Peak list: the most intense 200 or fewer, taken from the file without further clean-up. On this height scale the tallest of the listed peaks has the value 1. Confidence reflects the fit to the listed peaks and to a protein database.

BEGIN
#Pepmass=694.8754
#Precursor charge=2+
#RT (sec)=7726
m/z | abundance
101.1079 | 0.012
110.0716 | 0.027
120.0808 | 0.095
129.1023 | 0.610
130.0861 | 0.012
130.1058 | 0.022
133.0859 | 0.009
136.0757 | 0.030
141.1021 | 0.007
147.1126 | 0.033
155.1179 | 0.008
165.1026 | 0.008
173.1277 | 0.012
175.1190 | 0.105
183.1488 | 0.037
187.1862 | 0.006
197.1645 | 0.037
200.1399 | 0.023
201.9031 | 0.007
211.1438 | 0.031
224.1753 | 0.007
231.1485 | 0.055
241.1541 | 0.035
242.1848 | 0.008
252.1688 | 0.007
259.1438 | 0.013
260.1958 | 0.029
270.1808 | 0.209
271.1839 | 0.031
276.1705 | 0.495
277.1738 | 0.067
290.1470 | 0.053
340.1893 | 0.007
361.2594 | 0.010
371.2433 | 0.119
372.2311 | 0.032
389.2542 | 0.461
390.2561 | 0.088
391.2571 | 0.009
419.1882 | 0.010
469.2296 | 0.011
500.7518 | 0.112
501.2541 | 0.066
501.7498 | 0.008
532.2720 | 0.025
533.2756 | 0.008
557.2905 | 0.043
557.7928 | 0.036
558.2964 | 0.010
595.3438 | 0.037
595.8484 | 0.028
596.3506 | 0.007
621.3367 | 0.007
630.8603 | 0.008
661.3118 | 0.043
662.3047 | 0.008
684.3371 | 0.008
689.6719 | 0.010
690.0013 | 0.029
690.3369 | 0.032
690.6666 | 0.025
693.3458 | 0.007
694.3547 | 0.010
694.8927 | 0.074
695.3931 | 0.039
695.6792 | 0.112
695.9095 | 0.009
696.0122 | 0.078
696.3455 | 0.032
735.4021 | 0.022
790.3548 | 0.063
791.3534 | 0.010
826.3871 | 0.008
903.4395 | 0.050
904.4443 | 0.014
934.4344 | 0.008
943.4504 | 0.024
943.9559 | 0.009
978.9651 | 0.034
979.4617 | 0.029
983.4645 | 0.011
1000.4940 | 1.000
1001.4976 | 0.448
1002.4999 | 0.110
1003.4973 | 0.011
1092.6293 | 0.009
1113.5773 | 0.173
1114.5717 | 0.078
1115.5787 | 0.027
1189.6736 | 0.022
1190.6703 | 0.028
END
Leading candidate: FKIPIEELEDR
Conf.: high
Mods: none
Molecular formula: C63H101N15O20
Calculated monoisotopic mass: 1387.7347 Da
Intensity explained: 67%
From protein: T-cell surface glycoprotein CD3 delta chain (CD3D, P04234)
Taxon: Homo sapiens
Marked peaks:
101.11  immonium K
120.08  immonium F
175.12  y1
183.15  int(IP-CO)
211.14  int(IP)
242.18  int(KI)
259.14  b2-NH3
276.17  b2
277.17  b2 isotope
290.15  y2
340.19  int(PIE)
361.26  a3
371.24  b3-H2O
372.23  b3-NH3
389.25  b3
390.26  b3 isotope
391.26  b3 2nd isotope
419.19  y3
469.23  int(PIEE)
500.75  y8^2+
501.25  y8^2+ isotope
532.27  y4
533.28  y4 isotope
557.29  y9^2+
557.79  y9^2+ isotope
558.30  y9^2+ 2nd isotope
621.34  y10^2+
661.31  y5
790.35  y6
791.35  y6 isotope
903.44  y7
904.44  y7 isotope
983.46  y8-NH3
1000.49  y8
1001.50  y8 isotope
1002.50  y8 2nd isotope
1003.50  y8 3rd isotope
1113.58  y9
1114.57  y9 isotope
1115.58  y9 2nd isotope

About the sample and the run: The specimen is from Homo sapiens. Conditions of this sample: material: peripheral blood mononuclear cell nuclear extract; treatment: none (nuclear proteome); extract: nuclear extract, FASP digest; method: label-free, SAX fractionation; fraction: SAX pH 4. Fragmented using HCD.